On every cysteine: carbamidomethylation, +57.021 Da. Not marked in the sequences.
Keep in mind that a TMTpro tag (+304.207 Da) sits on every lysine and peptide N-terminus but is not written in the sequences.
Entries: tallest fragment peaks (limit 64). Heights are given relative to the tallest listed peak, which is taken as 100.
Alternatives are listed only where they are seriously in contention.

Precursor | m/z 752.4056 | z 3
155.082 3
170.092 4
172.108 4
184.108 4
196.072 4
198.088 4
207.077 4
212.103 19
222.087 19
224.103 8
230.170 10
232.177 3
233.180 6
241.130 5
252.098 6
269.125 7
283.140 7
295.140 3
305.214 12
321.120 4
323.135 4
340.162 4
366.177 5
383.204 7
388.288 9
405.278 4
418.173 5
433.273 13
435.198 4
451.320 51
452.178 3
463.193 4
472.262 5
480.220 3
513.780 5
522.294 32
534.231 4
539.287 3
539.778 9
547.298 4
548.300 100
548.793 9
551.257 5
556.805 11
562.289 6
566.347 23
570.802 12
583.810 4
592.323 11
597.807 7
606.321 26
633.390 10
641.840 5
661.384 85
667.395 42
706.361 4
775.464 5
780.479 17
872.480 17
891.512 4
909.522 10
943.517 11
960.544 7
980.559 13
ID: QDLPNAM[Oxidation]NAAEITDK
Estimated probability: 90%
Could also be: none found
Elemental formula: C83[13C]14H161N21[15N]4O33S
Mass error: +8.4 ppm
Bond coverage: 11 of 14
Matched peaks: 184.108 is int(PN-CO) | 212.103 is int(PN) | 283.140 is int(PNA) | 305.214 is whole tag | 405.278 is a1 | 433.273 is b1 | 451.320 is y1 | 548.300 is b2 | 566.347 is y2 | 633.390 is a3 | 661.384 is b3 | 667.395 is y3 | 780.479 is y4 | 872.480 is b5 | 891.512 is y5-H2O | 909.522 is y5 | 943.517 is b6 | 980.559 is y6

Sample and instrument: Sample: Rattus norvegicus. Sample conditions: material: whole brain. Digestion was done with trypsin. These are HCD spectra acquired on Orbitrap Fusion.